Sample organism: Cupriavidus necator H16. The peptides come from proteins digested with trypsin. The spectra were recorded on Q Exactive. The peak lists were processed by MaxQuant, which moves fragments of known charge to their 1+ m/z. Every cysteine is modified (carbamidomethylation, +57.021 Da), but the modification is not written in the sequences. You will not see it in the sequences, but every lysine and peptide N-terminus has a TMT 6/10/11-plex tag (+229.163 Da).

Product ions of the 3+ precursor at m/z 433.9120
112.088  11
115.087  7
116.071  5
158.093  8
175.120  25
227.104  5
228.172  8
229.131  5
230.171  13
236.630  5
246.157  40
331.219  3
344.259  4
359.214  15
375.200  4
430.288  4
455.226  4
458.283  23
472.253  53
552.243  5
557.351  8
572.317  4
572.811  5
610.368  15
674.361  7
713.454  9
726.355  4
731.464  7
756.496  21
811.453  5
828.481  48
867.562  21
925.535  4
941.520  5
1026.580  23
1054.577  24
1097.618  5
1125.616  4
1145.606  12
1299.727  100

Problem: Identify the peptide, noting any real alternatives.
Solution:
1) EVVRDPEAR (prob. 0.99)

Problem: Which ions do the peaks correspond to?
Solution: p (1299.727); y4 (472.253); b5 (828.481); y2 (246.157); y1 (175.120); b7 (1054.577); b2 (458.283); a7 (1026.580); b1 (359.214); whole tag (230.171); R-17 immonium (112.088); b4 (713.454); b3 (557.351); y1-17 (158.093); b5-17 (811.453); y2-17 (229.131); a8 (1097.618); y8 (941.520); y4^2 (236.630); int(PE) (227.104); a2 (430.288); y3 (375.200); b6 (925.535); y4-17 (455.226); y6-17 (726.355); b8 (1125.616); a1 (331.219)